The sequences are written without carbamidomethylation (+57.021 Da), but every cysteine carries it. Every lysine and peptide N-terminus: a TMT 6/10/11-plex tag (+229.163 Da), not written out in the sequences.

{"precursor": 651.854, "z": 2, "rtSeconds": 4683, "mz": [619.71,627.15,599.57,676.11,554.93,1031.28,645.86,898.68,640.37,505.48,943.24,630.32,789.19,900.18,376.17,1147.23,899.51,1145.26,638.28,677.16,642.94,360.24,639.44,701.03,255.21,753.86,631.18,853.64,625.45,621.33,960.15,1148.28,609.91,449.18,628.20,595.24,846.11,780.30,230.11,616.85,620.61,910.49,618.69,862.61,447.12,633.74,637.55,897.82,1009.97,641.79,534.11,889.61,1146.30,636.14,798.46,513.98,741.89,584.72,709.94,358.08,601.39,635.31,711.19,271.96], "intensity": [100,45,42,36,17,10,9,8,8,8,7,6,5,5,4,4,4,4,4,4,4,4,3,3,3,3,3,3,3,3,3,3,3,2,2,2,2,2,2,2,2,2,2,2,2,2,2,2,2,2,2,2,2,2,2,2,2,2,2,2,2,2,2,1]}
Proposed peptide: LW(+31.99)DIGGQPR
Est. probability: 45%
Other contenders: IW(+31.99)DIGGQPR [45%]
Mass alone cannot separate the I and L versions.
Precursor neutral mass: 1301.693 Da
Annotation (best match): y2 at 271.96; y6 at 627.15; y6+i at 628.20; b3 at 676.11; b3+i at 677.16; b4 at 789.19; b5 at 846.11; y8-17 at 943.24; y8 at 960.15; b7 at 1031.28

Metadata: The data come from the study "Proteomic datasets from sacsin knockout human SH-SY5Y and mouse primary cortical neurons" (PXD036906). Sample origin: Mus musculus. Enzyme used for proteolysis: trypsin. Spectra were acquired by CID fragmentation. Fragment tolerance: 0.5 m/z.